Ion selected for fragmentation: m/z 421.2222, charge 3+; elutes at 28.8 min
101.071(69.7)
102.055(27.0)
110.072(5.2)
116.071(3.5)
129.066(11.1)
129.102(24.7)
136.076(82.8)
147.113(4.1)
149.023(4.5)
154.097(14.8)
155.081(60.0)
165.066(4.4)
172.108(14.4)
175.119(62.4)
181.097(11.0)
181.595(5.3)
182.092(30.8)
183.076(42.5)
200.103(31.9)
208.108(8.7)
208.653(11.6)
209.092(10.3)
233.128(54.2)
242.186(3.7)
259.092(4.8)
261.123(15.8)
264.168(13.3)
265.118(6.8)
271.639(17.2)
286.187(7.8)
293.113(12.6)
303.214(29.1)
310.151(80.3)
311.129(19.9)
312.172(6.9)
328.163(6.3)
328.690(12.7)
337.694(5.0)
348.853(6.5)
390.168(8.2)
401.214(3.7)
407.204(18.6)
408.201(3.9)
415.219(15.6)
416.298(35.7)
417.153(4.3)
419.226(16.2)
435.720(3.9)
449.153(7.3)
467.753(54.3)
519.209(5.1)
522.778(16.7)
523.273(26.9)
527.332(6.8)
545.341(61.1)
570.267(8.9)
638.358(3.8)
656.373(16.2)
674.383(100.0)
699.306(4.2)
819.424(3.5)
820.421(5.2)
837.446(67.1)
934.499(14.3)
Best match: QAQPYEEIKR
Match confidence: confident, 99%
Mods: none; Calculated monoisotopic mass: 1260.6463 Da; Measured neutral mass: 1260.645 Da
Ions assigned: 674.383: y5+, 136.076: Y immonium, 310.151: b3-H2O+, 101.071: a1+, 837.446: y6+, 175.119: y1+, 545.341: y4+, 467.753: y7++, 233.128: int(PY-CO), 183.076: b2-NH3+, 416.298: y3+, 200.103: b2+, 182.092: b2-H2O+, 303.214: y2+, 102.055: E immonium, 523.273: y8-NH3++, 407.204: b4-H2O+, 522.778: y8-H2O++, 419.226: y6++, 656.373: y5-H2O+, 261.123: int(PY), 415.219: prec-H2O+++, 172.108: a2+, 934.499: y7+, 264.168: y4-H2O++, 328.690: y5-H2O++, 293.113: int(YE), 208.653: y3++, 570.267: b5-H2O+, 390.168: int(PYE), 286.187: y2-NH3+, 312.172: y7+++, 527.332: y4-H2O+, 265.118: int(YE-CO), 328.163: b3+, 820.421: y6-NH3+, 519.209: int(PYEE), 337.694: y5++, 259.092: int(EE), 699.306: b6-H2O+, 242.186: int(IK)

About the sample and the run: The biological material was derived from Drosophila melanogaster. The peptides come from proteins digested with trypsin. The measurements used Q Exactive as the mass spectrometer and HCD for fragmentation.